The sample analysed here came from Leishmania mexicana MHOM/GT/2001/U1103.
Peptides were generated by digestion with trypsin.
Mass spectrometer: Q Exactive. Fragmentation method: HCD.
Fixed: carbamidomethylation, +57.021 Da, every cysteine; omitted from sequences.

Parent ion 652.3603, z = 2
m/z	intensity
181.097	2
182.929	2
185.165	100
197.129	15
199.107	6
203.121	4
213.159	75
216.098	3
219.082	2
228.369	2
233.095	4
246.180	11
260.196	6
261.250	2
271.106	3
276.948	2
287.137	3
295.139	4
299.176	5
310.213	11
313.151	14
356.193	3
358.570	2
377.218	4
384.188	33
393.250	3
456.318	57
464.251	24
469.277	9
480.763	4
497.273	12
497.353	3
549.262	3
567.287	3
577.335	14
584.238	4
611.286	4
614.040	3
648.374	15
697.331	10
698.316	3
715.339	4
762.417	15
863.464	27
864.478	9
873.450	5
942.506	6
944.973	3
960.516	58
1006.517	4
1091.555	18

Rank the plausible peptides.
LVMPTNALSMVK
Confidence in the match: 99%

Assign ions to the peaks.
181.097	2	internal PT-H2O
182.929	2	?
185.165	100	a2
197.129	15	?
199.107	6	internal PT
203.121	4	?
213.159	75	b2
216.098	3	internal TN
219.082	2	?
228.369	2	?
233.095	4	?
246.180	11	y2
260.196	6	?
261.250	2	?
271.106	3	?
276.948	2	?
287.137	3	?
295.139	4	internal PTN-H2O
299.176	5	?
310.213	11	?
313.151	14	internal PTN
356.193	3	?
358.570	2	?
377.218	4	y3
384.188	33	internal PTNA
393.250	3	?
456.318	57	?
464.251	24	y4
469.277	9	?
480.763	4	y9^2
497.273	12	internal PTNAL
497.353	3	?
549.262	3	?
567.287	3	?
577.335	14	y5
584.238	4	?
611.286	4	?
614.040	3	?
648.374	15	y6
697.331	10	?
698.316	3	?
715.339	4	?
762.417	15	y7
863.464	27	y8
864.478	9	?
873.450	5	?
942.506	6	y9-H2O
944.973	3	?
960.516	58	y9
1006.517	4	?
1091.555	18	y10

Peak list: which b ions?
b2.